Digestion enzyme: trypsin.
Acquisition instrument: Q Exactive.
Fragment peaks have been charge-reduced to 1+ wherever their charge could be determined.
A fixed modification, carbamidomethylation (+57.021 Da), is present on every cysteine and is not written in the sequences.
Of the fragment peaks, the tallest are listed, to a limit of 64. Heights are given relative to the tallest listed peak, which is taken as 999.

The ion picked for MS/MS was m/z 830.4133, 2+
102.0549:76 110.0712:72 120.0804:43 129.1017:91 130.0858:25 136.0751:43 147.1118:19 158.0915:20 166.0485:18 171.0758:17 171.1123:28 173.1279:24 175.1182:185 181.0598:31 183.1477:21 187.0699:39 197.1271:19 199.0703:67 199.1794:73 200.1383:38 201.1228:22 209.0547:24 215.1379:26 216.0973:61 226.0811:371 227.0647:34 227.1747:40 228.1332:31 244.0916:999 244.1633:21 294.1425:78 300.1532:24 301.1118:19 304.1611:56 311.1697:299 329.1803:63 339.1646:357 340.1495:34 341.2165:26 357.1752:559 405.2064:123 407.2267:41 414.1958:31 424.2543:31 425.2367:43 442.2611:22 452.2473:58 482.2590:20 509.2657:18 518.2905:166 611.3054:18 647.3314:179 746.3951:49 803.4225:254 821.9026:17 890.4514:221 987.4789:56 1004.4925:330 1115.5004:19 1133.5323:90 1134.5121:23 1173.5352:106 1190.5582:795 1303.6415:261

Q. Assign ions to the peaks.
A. [(175.1182, "y1 +R"), (304.1611, "y2 +E"), (405.2064, "y3 +T"), (518.2905, "y4 +L"), (647.3314, "y5 +E"), (746.3951, "y6 +V"), (803.4225, "y7 +G"), (890.4514, "y8 +S"), (1004.4925, "y9 +N"), (1133.5323, "y10 +E"), (1190.5582, "y11 +G"), (1303.6415, "y12 +L"), (244.0916, "b2 +EN"), (357.1752, "b3 +L"), (158.0915, "y1-NH3"), (1173.5352, "y11-NH3"), (226.0811, "b2-H2O"), (227.0647, "b2-NH3"), (339.1646, "b3-H2O"), (340.1495, "b3-NH3"), (452.2473, "b4-H2O"), (509.2657, "b5-H2O"), (102.0549, "a1"), (216.0973, "a2"), (329.1803, "a3"), (821.9026, "prec-NH3^2"), (171.1123, "int. LG"), (187.0699, "int. GE"), (197.1271, "int. LT-H2O"), (199.1794, "int. LL-CO"), (200.1383, "int. NL-CO"), (215.1379, "int. LT"), (227.1747, "int. LL"), (228.1332, "int. NL"), (300.1532, "int. LGE"), (301.1118, "int. GEN"), (341.2165, "int. NLL"), (414.1958, "int. LGEN")]

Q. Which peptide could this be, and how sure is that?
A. ENLLGENSGVELTER, 0.99

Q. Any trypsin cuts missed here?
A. The peptide contains none.

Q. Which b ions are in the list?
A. b2 and b3.

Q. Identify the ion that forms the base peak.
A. Peak m/z 244.0916 -> b2: the first 2 residues (EN), charge 1+.